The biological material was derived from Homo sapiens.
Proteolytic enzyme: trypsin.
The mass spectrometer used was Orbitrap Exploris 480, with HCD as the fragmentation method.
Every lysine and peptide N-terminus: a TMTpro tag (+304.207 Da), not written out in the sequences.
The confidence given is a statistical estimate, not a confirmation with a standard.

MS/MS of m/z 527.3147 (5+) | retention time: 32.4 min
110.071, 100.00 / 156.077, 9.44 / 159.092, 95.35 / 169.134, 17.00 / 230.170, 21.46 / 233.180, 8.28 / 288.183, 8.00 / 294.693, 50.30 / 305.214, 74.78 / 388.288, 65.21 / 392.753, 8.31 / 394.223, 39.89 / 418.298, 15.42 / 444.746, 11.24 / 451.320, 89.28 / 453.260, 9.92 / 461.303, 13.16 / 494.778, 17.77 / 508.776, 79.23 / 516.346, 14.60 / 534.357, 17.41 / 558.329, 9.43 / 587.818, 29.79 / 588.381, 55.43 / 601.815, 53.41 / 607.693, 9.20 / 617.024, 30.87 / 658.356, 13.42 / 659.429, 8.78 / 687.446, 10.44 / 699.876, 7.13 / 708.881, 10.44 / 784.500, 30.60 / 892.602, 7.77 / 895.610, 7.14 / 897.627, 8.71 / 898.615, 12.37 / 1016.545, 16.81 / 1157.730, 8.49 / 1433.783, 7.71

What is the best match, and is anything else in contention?
RNPDTQWITKPVHK
Estimated probability: 99%

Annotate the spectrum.
110.071 (imm(H)), 159.092 (imm(W)), 451.320 (y1), 508.776 (b6^2), 305.214 (cleaved tag), 588.381 (y2), 601.815 (b7^2), 294.693 (y2^2), 394.223 (b4^2), 617.024 (b10^3), 784.500 (y4), 534.357 (int TK), 1016.545 (b6), 516.346 (int TK-18), 658.356 (b8^2), 444.746 (b5^2), 687.446 (y3), 708.881 (b9^2), 558.329 (b2-17), 659.429 (y6^2), 392.753 (y4^2), 288.183 (b2^2), 699.876 (b9-18^2)

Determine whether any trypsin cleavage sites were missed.
1; cleavage was missed after R1.

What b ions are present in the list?
b2, b4, b5, b6, b7, b8, b9 and b10.

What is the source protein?
Large ribosomal subunit protein eL15 (RPL15, P61313), residues 144 to 157.

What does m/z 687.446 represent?
The peak at m/z 687.446 is the ion y3, which here means the last 3 residues (VHK), charge 1+.